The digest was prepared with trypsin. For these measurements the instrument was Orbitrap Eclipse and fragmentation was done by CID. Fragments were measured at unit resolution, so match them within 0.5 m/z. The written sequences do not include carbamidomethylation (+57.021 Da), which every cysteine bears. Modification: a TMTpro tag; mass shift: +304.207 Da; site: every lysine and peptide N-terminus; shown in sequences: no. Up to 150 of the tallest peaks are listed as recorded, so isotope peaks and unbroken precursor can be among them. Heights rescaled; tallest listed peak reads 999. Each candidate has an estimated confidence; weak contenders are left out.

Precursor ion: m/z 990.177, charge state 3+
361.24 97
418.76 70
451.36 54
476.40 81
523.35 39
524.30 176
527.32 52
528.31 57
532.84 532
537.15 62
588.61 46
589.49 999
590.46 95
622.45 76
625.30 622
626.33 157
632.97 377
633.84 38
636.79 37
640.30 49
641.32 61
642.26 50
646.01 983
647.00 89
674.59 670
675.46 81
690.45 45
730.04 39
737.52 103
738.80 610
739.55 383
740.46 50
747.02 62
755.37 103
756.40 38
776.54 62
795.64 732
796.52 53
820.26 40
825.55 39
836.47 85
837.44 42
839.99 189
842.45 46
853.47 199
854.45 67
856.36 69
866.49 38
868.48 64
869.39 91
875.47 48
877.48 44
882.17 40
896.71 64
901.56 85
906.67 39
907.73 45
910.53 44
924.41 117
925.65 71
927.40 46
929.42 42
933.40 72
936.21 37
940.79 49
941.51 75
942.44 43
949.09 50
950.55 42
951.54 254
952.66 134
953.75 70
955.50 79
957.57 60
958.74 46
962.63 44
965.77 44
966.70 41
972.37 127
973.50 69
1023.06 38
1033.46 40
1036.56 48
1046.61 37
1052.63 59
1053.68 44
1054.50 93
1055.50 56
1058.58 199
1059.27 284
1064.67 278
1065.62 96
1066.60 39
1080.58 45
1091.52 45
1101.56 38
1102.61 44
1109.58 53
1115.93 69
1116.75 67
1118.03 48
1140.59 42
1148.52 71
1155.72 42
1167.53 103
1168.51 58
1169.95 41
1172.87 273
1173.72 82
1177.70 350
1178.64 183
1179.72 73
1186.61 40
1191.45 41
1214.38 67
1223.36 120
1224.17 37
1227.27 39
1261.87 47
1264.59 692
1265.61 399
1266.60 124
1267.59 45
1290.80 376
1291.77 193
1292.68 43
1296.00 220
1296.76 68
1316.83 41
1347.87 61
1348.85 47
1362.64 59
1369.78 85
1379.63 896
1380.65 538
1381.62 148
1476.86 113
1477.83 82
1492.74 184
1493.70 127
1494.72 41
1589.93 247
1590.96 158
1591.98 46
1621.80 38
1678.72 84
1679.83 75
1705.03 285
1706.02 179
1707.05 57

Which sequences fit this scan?
1. AFVDVDLLLGEIDPDQADITYEGR, probability 0.99

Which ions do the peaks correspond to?
y3 at 361.24, b6++ at 476.40, b2 at 523.35, y4 at 524.30, b7++ at 532.84, b8++ at 589.49, b3 at 622.45, y5 at 625.30, y5 isotope at 626.33, y11++ at 632.97, b9++ at 646.01, b10++ at 674.59, y12++ at 690.45, b4 at 737.52, y13++ at 747.02, b12++ at 795.64, b5 at 836.47, b5 isotope at 837.44, y15++ at 839.99, y7 at 853.47, y7 isotope at 854.45, b14++ at 901.56, y8 at 924.41, b6 at 951.54, b6 isotope at 952.66, b7-H2O at 1046.61, y9 at 1052.63, y9 isotope at 1053.68, b7 at 1064.67, b7 isotope at 1065.62, y10 at 1167.53, y10 isotope at 1168.51, b19++ at 1172.87, b8 at 1177.70, b8 isotope at 1178.64, b20++ at 1223.36, y11 at 1264.59, y11 isotope at 1265.61, b9 at 1290.80, b9 isotope at 1291.77, b10 at 1347.87, b10 isotope at 1348.85, y12 at 1379.63, y12 isotope at 1380.65, b11 at 1476.86, b11 isotope at 1477.83, y13 at 1492.74, y13 isotope at 1493.70, b12 at 1589.93, b12 isotope at 1590.96, y14 at 1621.80, y15 at 1678.72, y15 isotope at 1679.83, b13 at 1705.03, b13 isotope at 1706.02

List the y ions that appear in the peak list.
y3, y4, y5, y7, y8, y9, y10, y11, y12, y13, y14 and y15.

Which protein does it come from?
Golgi-associated PDZ and coiled-coil motif-containing protein (GOPC, Q9HD26), residues 44 to 67.